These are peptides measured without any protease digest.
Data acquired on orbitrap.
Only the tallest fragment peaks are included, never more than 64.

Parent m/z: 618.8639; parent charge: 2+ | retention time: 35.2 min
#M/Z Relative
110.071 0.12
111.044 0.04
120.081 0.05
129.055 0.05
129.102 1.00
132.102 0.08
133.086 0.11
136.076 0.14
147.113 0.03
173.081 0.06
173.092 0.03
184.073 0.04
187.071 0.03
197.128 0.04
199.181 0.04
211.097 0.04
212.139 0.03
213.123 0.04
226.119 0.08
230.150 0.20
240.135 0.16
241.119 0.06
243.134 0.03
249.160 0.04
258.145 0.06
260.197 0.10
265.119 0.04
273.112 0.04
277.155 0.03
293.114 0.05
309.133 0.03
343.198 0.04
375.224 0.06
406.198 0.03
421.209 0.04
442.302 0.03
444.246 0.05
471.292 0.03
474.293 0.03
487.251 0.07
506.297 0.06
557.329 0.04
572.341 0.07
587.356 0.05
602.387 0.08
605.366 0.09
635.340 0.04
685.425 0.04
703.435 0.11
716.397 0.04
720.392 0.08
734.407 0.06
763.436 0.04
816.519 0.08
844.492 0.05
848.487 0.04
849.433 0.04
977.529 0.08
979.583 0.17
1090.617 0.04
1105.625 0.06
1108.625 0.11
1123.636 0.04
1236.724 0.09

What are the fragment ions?
132.102 → y1
136.076 → immonium Y
230.150 → a2
240.135 → b2-H2O
241.119 → b2-NH3
258.145 → b2
260.197 → y2
343.198 → int KVD
375.224 → y3
406.198 → int EYL
421.209 → b3
442.302 → int LTKV
444.246 → int TKVD
471.292 → int KVDK
474.293 → y4
506.297 → int YLTK
602.387 → y5
635.340 → b5
685.425 → y6-H2O
703.435 → y6
763.436 → b6
816.519 → y7
844.492 → b7-H2O
977.529 → b8
979.583 → y8
1090.617 → y9-H2O
1105.625 → b9
1108.625 → y9
1236.724 → parent

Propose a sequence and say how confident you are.
KEYLTKVDKL
Confidence in the match: near certain

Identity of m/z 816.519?
What appears at m/z 816.519 is y7, namely the last 7 residues (LTKVDKL), charge 1+.

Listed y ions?
y1, y2, y3, y4, y5, y6, y7, y8 and y9.